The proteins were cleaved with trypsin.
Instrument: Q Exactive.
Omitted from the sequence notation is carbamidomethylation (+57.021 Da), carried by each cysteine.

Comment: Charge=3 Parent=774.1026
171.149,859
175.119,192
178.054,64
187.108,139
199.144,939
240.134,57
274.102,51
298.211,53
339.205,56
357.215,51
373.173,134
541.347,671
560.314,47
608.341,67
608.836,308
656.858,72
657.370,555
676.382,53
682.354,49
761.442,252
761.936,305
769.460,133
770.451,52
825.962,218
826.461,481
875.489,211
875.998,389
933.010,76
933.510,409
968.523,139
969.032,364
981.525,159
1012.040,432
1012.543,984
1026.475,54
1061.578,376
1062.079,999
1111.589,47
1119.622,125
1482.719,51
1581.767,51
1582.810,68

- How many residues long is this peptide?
  Peptide length = 22 residues.

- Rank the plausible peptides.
  VVVSADVEGLTLRPDLDAPVVR (confidence 0.99)

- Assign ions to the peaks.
  1012.543 (y19++ iso1) | 199.144 (b2) | 171.149 (a2) | 541.347 (y5) | 1012.040 (y19++) | 875.998 (y16++ iso1) | 1061.578 (y20++) | 761.936 (y14++ iso1) | 761.442 (y14++) | 825.962 (y15++) | 875.489 (y16++) | 175.119 (y1) | 981.525 (y9) | 187.108 (int(VS)) | 968.523 (y18++) | 373.173 (int(VSAD)) | 769.460 (y7) | 1119.622 (y10-H2O) | 933.010 (y17++) | 676.382 (y12++) | 298.211 (b3) | 357.215 (int(VVSA)) | 274.102 (int(SAD)) | 560.314 (y10-H2O++)

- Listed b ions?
  b2 and b3.